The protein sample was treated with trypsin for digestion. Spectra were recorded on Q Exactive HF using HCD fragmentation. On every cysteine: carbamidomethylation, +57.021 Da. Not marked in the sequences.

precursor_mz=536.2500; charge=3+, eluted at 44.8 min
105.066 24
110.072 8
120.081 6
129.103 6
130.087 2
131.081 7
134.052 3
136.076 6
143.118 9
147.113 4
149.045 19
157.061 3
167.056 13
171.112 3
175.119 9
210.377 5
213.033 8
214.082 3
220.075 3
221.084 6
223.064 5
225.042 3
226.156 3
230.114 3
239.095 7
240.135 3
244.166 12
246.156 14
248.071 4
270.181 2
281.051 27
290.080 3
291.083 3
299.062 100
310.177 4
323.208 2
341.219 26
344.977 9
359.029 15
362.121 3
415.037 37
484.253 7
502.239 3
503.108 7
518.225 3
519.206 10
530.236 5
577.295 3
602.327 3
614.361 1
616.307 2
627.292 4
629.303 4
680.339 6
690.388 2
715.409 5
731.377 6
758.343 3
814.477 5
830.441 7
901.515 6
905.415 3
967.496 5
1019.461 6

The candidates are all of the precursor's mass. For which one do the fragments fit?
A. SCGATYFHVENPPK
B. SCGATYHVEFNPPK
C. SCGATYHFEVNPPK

Answer: B
How many b and y ions does each candidate match? 9 for A, 12 for B and 10 for C.

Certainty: 99%
Assignments: H immonium (110.07) | F immonium (120.08) | y1-H2O (129.10) | y1-NH3 (130.09) | Y immonium (136.08) | y1 (147.11) | y3²⁺ (171.11) | a2 (220.08) | y2-H2O (226.16) | GAT internal (230.11) | y2 (244.17) | b2 (248.07) | y3-H2O (323.21) | y3 (341.22) | y8²⁺ (484.25) | precursor-H2O³⁺ (530.24) | y5 (602.33) | y10²⁺ (616.31) | y12²⁺ (680.34) | y6 (731.38) | y7 (830.44) | y8 (967.50)